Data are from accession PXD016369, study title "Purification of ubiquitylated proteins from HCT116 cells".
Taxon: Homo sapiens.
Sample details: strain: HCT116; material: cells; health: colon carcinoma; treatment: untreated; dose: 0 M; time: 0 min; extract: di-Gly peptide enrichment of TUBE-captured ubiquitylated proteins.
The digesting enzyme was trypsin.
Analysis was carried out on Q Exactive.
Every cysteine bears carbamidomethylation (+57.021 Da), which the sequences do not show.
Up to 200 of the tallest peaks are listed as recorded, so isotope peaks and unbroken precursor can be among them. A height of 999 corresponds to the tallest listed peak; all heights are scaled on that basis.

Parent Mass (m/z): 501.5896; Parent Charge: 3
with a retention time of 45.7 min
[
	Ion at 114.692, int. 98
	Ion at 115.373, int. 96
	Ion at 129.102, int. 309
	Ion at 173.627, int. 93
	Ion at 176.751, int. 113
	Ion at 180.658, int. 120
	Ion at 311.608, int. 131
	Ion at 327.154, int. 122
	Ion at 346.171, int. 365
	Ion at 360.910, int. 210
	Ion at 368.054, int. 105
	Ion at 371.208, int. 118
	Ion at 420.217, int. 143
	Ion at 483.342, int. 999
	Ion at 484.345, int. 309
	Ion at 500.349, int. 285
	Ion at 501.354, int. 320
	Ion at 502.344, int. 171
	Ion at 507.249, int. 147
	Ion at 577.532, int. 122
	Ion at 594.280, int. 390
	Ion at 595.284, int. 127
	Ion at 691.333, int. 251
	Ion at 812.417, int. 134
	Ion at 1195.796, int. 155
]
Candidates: {"TPAK(+114.04)GGVSPSSSASR": "90%"}
Explained intensity: 29%
Bonds covered: 4 of 14
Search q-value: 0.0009
From protein: Dermokine (DMKN, Q6E0U4)
Position in protein: 450-464
Precursor neutral mass: 1501.747 Da
Residues whose order the peaks leave open: T1-S8, S12-R15
Explained peaks: y4+ (420.22), y5+ (507.25), y6+ (594.28), y7+ (691.33), y7++ (346.17), b8+ (812.42), y6+ isotope (595.28)